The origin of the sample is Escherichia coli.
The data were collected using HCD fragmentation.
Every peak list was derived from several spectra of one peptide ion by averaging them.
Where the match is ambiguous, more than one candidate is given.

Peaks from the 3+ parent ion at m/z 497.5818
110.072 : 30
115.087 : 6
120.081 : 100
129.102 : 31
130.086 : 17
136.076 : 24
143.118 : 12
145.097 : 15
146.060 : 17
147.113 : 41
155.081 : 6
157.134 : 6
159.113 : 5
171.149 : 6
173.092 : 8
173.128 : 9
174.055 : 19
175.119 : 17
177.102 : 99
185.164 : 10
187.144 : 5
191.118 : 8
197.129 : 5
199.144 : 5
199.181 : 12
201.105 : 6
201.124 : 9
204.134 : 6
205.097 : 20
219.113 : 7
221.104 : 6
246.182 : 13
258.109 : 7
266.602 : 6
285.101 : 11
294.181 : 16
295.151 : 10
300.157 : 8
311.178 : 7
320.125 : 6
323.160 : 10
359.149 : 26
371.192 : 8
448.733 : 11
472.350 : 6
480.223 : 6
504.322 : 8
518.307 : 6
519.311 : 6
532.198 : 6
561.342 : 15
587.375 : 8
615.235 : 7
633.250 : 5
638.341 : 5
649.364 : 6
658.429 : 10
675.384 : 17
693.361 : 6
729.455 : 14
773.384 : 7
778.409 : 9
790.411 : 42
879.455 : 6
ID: HM[Oxidation]GW[Trp->Kynurenin]TEAADLIVK (confidence 0.90); H[Oxidation]MGW[Trp->Kynurenin]TEAADLIVK (confidence 0.10)
Positional isomers that this scan does not fully resolve.
Formula: C65H103N17O21S; Calculated monoisotopic mass: 1489.7235 Da; Backbone bonds with an ion: 9 of 12; Source protein: Isocitrate dehydrogenase [NADP] (icd, P08200); Residues: 366-378; Organism: Escherichia coli
Fragment matches, assuming the first: imm. H 110.072; y1-H2O 129.102; y1-NH3 130.086; y1 147.113; b2-CH4SO 221.104; y2 246.182; internal AAD 258.109; b4 2+ 266.602; b2 285.101; internal ADL 300.157; internal AADL 371.192; y4 472.350; b4 532.198; y5 587.375; b5-H2O 615.235; b5 633.250; y6 658.429; y7 729.455